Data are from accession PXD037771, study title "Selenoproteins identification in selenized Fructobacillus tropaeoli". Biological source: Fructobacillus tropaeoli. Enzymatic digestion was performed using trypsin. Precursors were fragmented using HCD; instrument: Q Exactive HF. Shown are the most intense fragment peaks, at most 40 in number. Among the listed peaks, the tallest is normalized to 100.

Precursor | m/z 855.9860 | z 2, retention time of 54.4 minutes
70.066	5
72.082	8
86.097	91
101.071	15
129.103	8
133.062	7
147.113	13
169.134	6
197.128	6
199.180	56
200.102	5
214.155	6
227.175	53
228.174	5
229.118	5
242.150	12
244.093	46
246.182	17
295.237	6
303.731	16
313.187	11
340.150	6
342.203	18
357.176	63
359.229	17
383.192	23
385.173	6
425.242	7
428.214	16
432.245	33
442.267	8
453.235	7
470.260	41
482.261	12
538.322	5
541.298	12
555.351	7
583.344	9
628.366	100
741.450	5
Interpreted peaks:
147.113	y1 +K
246.182	y2 +V
432.245	y4 +GE
628.366	y6 +PV
741.450	y7 +I
227.175	b2 +IL
342.203	b3 +D
470.260	b4 +Q
583.344	b5 +L
129.103	y1-H2O
453.235	b4-NH3
199.180	a2
442.267	a4
555.351	a5
169.134	internal PV-CO
197.128	internal PV
200.102	internal AQ
214.155	internal QL-CO
229.118	internal LD
242.150	internal QL
244.093	internal DQ
313.187	internal QLA
357.176	internal LDQ
383.192	internal PVGE
428.214	internal DQLA
482.261	internal PVGEV
70.066	imm P
72.082	imm V
86.097	imm L/I
101.071	imm Q
Top candidate: ILDQLAQSTIPVGEVK [confident, 99%]
PTMs: none
Chemical formula: C76H131N19O25
Calculated monoisotopic mass: 1709.9564 Da
Precursor error: +0.6 ppm
Bond coverage: 9 of 15
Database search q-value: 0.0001
Protein: Aspartate-semialdehyde dehydrogenase (asd, A0A3F3GXW5)
Position in protein: 22-37